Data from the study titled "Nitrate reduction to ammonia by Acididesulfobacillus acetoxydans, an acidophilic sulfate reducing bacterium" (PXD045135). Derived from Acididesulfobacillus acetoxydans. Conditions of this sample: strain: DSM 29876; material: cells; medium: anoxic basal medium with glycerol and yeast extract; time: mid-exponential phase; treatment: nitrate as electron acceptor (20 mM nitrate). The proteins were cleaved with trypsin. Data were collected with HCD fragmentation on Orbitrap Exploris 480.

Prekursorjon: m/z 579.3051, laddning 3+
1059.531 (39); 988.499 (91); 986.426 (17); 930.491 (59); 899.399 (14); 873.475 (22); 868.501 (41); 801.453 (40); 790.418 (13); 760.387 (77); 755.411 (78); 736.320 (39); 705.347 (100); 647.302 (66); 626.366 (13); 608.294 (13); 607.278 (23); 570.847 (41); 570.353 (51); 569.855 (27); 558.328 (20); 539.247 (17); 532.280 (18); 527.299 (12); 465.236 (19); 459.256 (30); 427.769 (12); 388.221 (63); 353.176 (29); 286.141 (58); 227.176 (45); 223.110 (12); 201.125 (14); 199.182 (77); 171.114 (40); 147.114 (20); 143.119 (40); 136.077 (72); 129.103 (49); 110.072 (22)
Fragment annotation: 147.114 y1 | 608.294 y6 | 705.347 y7 | 353.176 y7²⁺ | 527.299 b5 | 626.366 b6 | 755.411 b7 | 868.501 b8 | 129.103 y1-H2O | 136.077 Imm-Y
Putative peptide: VRGDVVEIYPASSSEK (0.90)
Mods: none
Elemental formula: C75H122N20O27
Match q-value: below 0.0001
Source protein: UvrABC system protein B (uvrB, A0A8S0XAC8)
Stretches of unproven order: V1-V5, A11-E15
Probably mixed in: VADLIDANAEK/2 at m/z 579.81, with 171.114 b2 | 286.141 b3 | 532.280 y5 | 647.302 y6 | 760.387 y7 | 873.475 y8 | 988.499 y9